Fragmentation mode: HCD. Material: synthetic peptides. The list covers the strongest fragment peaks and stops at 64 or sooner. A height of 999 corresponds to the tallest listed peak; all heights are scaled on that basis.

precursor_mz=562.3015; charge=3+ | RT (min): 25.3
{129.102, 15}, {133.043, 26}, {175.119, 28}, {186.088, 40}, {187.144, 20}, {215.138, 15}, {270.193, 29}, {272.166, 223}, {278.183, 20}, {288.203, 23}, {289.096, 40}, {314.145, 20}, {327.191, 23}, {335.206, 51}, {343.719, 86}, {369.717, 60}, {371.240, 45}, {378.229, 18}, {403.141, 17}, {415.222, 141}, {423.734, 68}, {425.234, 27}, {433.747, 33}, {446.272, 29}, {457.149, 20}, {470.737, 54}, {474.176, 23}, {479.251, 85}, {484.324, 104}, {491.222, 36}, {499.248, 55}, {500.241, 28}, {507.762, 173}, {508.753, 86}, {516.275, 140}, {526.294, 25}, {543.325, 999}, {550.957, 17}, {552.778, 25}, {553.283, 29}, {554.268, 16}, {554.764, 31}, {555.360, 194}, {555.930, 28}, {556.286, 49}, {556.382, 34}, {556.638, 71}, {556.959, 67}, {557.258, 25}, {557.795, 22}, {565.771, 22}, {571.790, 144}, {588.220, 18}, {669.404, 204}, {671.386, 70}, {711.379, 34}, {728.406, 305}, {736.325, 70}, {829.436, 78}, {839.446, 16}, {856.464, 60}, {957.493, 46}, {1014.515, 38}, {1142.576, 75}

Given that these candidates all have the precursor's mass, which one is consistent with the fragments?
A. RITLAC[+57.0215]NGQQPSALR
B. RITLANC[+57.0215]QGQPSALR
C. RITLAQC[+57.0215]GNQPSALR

B fits best.

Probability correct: 99%
Matched peaks: 175.12 [y(1) +R], 288.20 [y(2) +L], 446.27 [y(4) +SA], 543.33 [y(5) +P], 272.17 [y(5)^2+], 671.39 [y(6) +Q], 728.41 [y(7) +G], 856.46 [y(8) +Q], 508.75 [y(9)^2+ +C[+57.0215]], 565.77 [y(10)^2+ +N], 270.19 [b(2) +RI], 371.24 [b(3) +T], 484.32 [b(4) +L], 555.36 [b(5) +A], 278.18 [b(5)^2+], 669.40 [b(6) +N], 335.21 [b(6)^2+], 829.44 [b(7) +C[+57.0215]], 415.22 [b(7)^2+], 957.49 [b(8) +Q], 479.25 [b(8)^2+], 1014.52 [b(9) +G], 507.76 [b(9)^2+], 1142.58 [b(10) +Q], 571.79 [b(10)^2+], 526.29 [y(5)-NH3], 327.19 [y(6)-H2O^2+], 711.38 [y(7)-NH3], 500.24 [y(9)-NH3^2+], 557.26 [y(10)-NH3^2+], 470.74 [b(8)-NH3^2+], 499.25 [b(9)-NH3^2+], 186.09 [int AN], 187.14 [int IT-CO], 215.14 [int IT], 289.10 [int C[+57.0215]Q], 314.15 [int QGQ], 403.14 [int NC[+57.0215]Q], 474.18 [int ANC[+57.0215]Q], 133.04 [Imm-C(cam)]